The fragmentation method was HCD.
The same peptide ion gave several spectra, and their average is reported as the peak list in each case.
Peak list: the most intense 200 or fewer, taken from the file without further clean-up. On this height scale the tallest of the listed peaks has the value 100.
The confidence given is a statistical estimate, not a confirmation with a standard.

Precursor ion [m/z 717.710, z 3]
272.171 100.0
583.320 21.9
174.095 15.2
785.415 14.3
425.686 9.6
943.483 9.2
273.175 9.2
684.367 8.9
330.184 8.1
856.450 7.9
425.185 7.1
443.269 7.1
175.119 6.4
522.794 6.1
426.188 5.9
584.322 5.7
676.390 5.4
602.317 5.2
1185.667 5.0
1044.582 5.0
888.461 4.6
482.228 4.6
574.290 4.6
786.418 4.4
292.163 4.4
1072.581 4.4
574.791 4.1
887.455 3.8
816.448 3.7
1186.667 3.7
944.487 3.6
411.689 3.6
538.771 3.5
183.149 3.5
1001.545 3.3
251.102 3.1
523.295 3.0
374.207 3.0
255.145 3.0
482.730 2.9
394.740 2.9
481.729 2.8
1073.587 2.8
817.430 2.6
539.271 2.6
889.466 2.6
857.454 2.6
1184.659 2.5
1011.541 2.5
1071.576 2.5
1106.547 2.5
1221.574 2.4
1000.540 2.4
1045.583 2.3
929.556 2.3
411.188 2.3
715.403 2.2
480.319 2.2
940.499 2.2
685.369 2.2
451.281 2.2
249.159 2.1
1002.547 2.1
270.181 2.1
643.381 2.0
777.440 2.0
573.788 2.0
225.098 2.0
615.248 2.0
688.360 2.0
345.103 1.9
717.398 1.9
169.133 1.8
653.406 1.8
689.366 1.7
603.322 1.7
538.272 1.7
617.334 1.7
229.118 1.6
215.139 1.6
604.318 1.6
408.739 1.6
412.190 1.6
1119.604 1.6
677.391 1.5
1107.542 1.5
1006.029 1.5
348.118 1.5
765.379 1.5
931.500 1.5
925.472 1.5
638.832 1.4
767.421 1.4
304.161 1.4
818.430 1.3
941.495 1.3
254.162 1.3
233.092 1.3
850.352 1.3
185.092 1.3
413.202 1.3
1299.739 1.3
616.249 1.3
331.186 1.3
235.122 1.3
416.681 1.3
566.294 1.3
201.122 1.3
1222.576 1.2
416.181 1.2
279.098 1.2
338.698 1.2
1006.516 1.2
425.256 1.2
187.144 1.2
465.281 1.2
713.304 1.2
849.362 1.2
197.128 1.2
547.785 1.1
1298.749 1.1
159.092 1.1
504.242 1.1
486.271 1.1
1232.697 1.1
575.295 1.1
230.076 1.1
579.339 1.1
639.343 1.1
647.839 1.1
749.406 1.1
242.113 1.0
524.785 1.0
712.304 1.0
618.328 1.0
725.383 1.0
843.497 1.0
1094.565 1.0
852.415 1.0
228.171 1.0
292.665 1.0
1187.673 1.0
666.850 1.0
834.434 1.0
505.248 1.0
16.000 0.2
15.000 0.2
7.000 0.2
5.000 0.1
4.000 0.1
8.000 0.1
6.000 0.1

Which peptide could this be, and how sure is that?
{"AMKLPIYLDYSATTPVDPR": 0.99}

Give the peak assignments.
y1 175.119
y2 272.171
y4 486.271
y5 583.320
y5 2+ 292.163
y6 684.367
y7 785.415
y8 856.450
y9 943.483
y10 1106.547
y11 1221.574
y2-H2O 254.162
y2-NH3 255.145
y4-NH3 2+ 235.122
y5-NH3 566.294
y9-H2O 925.472
PV-CO internal 169.133
PV internal 197.128
LD-CO internal 201.122
LD internal 229.118
YS-H2O internal 233.092
YS internal 251.102
DY internal 279.098
PIY internal 374.207
TPVD internal 413.202
PIYLD internal 602.317
PIYLDY internal 765.379
y2 13C 273.175
y5 2+ 13C 292.665
y5 13C 584.322
PIYLD internal 13C 603.322
y6 13C 685.369
y7 13C 786.418
y8 13C 857.454
y9 13C 944.487
y10 13C 1107.542
y11 13C 1222.576

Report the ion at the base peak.
The ion observed at m/z 272.171 is y2. It represents the last 2 residues (PR), charge 1+.

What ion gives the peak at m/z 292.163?
The ion y5 2+ gives the peak at m/z 292.163; it corresponds to the last 5 residues (PVDPR), charge 2+.

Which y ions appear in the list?
y1, y2, y4, y5, y6, y7, y8, y9, y10 and y11.